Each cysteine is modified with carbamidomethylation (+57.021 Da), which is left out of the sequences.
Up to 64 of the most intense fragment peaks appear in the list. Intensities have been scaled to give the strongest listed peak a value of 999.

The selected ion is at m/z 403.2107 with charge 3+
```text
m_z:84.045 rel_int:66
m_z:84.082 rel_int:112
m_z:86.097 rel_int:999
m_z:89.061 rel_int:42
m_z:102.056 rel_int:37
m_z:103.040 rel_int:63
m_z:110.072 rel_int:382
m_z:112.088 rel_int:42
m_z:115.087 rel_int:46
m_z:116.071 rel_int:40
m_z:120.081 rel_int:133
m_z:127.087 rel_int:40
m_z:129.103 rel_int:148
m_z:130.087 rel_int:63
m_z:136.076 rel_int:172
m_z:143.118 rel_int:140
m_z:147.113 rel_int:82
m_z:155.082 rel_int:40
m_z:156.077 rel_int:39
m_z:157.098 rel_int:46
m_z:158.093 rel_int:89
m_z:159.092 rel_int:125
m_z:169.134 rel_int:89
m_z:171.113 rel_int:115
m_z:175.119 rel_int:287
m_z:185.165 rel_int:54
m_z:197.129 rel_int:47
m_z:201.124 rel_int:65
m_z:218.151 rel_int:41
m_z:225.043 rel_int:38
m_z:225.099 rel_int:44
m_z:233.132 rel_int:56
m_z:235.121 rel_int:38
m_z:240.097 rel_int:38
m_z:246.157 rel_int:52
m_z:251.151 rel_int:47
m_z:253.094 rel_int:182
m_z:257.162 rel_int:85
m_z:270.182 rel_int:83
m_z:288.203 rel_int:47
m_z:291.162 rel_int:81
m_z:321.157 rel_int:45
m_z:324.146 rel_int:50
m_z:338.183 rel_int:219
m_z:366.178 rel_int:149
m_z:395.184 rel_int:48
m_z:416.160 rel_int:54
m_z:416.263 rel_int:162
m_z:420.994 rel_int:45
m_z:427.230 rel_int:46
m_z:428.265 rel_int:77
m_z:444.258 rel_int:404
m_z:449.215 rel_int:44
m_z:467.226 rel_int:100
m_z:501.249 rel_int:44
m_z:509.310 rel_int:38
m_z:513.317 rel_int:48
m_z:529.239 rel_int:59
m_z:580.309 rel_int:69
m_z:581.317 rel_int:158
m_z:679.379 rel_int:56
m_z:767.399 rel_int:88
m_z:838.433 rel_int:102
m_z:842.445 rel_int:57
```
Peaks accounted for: 84.045 -> Imm-E-H2O | 86.097 -> Imm-L/I | 102.056 -> Imm-E | 110.072 -> Imm-H | 112.088 -> Imm-R-NH3 | 136.076 -> Imm-Y | 158.093 -> y1-NH3 | 175.119 -> y1 | 201.124 -> a2 | 225.099 -> int DH-CO | 253.094 -> int DH | 321.157 -> y2-NH3 | 338.183 -> y2 | 366.178 -> b3 | 416.160 -> int DHY | 449.215 -> y3-H2O | 467.226 -> y3 | 501.249 -> a4 | 529.239 -> b4 | 580.309 -> y4 | 679.379 -> y5 | 842.445 -> y6
Candidate sequences:
1) IDHYVLEYR	99%
Elemental formula: C56H82N14O16
Theoretical neutral mass: 1206.6033 Da
Precursor error: +5.7 ppm
From protein: Fibronectin type III and SPRY domain-containing protein 1 (FSD1, Q9BTV5)
Organism: Homo sapiens

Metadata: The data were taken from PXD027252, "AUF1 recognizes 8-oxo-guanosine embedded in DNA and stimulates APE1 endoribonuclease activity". The sample comes from Homo sapiens. Digestion: trypsin. Instrument and fragmentation method: Q Exactive, HCD.